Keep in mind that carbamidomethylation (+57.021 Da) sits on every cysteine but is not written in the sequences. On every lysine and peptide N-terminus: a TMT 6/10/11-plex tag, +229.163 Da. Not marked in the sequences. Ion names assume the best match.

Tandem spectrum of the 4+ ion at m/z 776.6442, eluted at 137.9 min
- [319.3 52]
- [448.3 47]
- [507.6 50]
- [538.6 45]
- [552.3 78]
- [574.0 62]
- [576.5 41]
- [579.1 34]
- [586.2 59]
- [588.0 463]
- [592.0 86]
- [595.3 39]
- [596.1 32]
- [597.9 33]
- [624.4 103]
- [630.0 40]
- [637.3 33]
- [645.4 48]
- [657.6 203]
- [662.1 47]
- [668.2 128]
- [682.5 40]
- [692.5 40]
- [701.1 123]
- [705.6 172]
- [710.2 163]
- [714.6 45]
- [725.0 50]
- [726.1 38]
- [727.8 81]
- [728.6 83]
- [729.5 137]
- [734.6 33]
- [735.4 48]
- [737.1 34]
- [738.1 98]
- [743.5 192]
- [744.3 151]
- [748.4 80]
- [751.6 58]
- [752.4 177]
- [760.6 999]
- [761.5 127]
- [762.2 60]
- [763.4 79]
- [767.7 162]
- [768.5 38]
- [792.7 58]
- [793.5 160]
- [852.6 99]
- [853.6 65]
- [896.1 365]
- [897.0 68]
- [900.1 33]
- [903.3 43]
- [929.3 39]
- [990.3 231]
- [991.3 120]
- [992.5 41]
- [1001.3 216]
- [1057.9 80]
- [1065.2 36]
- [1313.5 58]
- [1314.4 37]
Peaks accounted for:
* 319.3 = y3 +GSR
* 448.3 = y4 +E
* 903.3 = y7 +CS(ph)Q
* 990.3 = y8 +S
* 552.3 = y9(2+) +L
* 1313.5 = y11 +PL
* 657.6 = y11(2+)
* 701.1 = y12(2+) +S
* 743.5 = b3 +KGV
* 538.6 = b7(2+)
* 588.0 = b8(2+) +V
* 710.2 = b10(2+) +PF
* 760.6 = b11(2+) +T
* 852.6 = b13(2+) +PS
* 896.1 = b14(2+) +S
* 1001.3 = b16(2+) +PL
* 1057.9 = b17(2+) +L
* 645.4 = y6-H3PO4
* 752.4 = parent-H3PO4(4+)
* 991.3 = y8 M+1
* 1314.4 = y11 M+1
Candidate: KGVSASSVPFTPSSPLLSCS(ph)QEGSR [favoured, 75%] / KGVSASSVPFTPSSPLLS(ph)CSQEGSR [outside chance, 20%]
Too few site-determining ions to place the modification firmly.
Species: Mus musculus

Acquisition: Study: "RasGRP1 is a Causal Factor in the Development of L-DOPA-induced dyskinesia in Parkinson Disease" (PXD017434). Origin (species): Mus musculus. Sample conditions: material: striatum; treatment: L-DOPA; extract: phosphopeptide enrichment (Fe-NTA). Digest: trypsin. Precursors were fragmented using CID; instrument: Orbitrap Fusion. Fragment masses are of low resolution, good to about 0.5 m/z.